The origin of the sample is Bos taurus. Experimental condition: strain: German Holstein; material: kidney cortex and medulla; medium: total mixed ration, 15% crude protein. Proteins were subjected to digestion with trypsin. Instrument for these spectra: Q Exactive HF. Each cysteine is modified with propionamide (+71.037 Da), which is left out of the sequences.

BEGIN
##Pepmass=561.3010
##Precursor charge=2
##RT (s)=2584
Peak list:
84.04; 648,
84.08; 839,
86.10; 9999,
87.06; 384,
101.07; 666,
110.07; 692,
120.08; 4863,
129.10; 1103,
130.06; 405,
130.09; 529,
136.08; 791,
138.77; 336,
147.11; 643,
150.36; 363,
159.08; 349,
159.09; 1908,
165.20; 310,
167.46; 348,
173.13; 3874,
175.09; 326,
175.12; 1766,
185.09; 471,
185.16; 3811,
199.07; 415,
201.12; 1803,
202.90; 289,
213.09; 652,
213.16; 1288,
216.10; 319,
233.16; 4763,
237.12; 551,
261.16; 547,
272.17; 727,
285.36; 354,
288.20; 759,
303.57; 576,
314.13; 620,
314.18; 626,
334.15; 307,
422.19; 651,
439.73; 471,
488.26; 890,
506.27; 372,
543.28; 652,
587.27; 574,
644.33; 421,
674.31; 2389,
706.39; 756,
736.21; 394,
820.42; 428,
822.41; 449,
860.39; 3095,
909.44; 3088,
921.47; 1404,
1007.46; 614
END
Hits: {"SITNSIW[Dioxidation]IR": "75%"}
Marked peaks:
175.12 y1 +R
288.20 y2 +I
506.27 y3 +W[Dioxidation]
706.39 y5 +SI
820.42 y6 +N
921.47 y7 +T
201.12 b2 +SI
488.26 y3-H2O
173.13 a2
86.10 L/I immonium
87.06 N immonium
159.09 W immonium